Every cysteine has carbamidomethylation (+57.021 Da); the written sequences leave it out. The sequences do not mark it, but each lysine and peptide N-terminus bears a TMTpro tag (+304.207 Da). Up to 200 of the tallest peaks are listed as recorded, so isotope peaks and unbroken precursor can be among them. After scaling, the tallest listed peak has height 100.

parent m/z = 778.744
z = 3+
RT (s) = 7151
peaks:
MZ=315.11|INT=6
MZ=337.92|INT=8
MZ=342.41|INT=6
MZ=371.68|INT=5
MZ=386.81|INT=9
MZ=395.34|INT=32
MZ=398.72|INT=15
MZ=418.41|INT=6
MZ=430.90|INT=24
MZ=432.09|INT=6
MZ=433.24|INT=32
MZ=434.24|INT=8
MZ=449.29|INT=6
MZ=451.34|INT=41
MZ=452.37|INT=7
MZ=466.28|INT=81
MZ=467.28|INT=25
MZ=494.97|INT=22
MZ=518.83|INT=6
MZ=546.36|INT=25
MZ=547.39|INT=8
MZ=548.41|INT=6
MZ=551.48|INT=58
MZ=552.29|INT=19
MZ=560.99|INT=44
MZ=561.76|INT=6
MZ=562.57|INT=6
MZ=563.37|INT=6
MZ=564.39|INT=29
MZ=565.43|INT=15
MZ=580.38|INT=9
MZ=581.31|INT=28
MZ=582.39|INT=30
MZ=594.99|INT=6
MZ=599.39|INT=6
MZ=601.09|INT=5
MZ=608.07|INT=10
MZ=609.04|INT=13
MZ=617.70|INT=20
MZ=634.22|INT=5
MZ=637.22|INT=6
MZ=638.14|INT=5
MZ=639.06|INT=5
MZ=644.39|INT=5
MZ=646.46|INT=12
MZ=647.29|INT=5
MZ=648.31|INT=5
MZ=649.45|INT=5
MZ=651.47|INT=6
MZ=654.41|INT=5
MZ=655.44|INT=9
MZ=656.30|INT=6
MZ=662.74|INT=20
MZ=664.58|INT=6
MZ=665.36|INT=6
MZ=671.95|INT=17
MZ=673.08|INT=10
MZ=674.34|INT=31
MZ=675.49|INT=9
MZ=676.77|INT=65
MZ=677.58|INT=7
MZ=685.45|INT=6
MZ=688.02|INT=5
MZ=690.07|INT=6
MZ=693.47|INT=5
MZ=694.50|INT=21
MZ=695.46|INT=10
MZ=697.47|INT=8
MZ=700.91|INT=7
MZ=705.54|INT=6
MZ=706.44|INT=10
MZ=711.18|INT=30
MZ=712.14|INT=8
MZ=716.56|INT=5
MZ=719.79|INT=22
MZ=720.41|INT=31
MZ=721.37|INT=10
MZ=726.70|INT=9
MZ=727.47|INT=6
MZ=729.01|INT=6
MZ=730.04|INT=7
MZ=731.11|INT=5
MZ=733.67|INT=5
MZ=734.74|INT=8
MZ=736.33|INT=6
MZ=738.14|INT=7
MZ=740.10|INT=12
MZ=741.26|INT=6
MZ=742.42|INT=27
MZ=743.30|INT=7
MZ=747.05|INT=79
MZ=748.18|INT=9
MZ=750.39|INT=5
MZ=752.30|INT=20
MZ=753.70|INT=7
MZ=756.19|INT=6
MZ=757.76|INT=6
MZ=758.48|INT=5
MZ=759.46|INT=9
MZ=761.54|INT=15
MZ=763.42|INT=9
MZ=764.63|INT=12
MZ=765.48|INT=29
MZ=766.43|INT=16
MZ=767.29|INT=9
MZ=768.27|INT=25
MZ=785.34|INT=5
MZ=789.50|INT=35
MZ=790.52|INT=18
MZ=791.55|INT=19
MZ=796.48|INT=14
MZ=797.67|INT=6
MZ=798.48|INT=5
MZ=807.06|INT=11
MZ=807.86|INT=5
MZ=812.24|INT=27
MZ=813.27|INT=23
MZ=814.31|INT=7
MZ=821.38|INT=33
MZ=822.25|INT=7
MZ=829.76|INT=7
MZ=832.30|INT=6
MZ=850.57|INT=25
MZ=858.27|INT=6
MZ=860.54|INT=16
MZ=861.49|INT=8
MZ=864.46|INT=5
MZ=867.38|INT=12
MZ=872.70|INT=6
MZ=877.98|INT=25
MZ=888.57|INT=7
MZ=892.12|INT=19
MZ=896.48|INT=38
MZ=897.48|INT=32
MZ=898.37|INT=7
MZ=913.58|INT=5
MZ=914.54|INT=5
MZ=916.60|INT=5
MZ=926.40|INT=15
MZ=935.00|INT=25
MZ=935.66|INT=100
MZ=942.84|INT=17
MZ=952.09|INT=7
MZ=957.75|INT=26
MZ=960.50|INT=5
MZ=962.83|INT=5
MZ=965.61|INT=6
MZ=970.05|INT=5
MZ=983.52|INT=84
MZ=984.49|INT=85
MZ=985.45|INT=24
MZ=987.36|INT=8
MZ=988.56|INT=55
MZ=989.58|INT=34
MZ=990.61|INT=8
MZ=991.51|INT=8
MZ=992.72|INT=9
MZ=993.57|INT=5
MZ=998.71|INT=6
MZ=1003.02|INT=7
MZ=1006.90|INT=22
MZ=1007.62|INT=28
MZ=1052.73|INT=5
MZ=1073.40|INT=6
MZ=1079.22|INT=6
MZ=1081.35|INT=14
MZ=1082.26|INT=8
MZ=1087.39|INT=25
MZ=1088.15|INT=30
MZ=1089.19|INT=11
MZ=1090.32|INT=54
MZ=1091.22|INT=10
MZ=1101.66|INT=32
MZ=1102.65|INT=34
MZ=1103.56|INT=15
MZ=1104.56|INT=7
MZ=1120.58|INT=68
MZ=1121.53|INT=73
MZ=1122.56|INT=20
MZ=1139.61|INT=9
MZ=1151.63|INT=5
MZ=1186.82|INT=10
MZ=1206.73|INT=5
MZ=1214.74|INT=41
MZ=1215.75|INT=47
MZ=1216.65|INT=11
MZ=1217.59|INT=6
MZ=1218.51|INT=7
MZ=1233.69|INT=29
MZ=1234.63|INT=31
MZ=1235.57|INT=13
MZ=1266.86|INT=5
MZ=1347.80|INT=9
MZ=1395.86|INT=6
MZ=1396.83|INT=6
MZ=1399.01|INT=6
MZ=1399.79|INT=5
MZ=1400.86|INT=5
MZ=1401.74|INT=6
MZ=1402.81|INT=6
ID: QLQDAQILHSMAIDSGFR (0.99)
PTMs: only the fixed ones
Elemental formula: C95[13C]7H165N27[15N]2O31S
Calculated mass: 2333.2123 Da
Explained intensity: 30%
Bonds covered: 13 of 17
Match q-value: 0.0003
Source protein: tRNA wybutosine-synthesizing protein 3 homolog (TYW3, Q6IPR3)
Species: Homo sapiens
Measured neutral mass: 2333.210 Da
Stretches of unproven order: Q3-D4, S15-R18
Fragment ions:
mz,ion
466.28,y4
581.31,y5
694.50,y6
765.48,y7
896.48,y8
983.52,y9
1120.58,y10
560.99,y10++
1233.69,y11
433.24,b1
546.36,b2
789.50,b4
860.54,b5
988.56,b6
1101.66,b7
1214.74,b8
676.77,b9++
821.38,b12++
877.98,b13++
935.00,b14++
646.46,a3
674.34,y12++ or b3
434.24,b1 isotope
467.28,y4 isotope
547.39,b2 isotope
695.46,y6 isotope
766.43,y7 isotope
790.52,b4 isotope
861.49,b5 isotope
989.58,b6 isotope

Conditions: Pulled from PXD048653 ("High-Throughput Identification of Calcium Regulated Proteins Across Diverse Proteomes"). The biological material was derived from Homo sapiens. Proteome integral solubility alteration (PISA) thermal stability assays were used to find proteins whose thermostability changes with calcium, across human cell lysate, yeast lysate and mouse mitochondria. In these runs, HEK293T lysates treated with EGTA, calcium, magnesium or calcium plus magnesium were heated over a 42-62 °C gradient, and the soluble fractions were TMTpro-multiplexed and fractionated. HEK293T lysate mixed with EGTA, CaCl2, MgCl2 or both, heated 42-62 °C, soluble fraction collected; reduced, alkylated, SP3 cleanup, LysC/trypsin digestion, TMTpro labelling, fractionation; Orbitrap Eclipse LC-MS/MS. Experimental condition: strain: HEK293T; material: cell lysate, soluble fraction after heating; treatment: thermal gradient 42-62 °C (PISA); fraction: 3. Digestion enzyme: trypsin. Instrument and fragmentation method: Orbitrap Eclipse, CID. The fragment scans are low resolution (about ±0.5 m/z).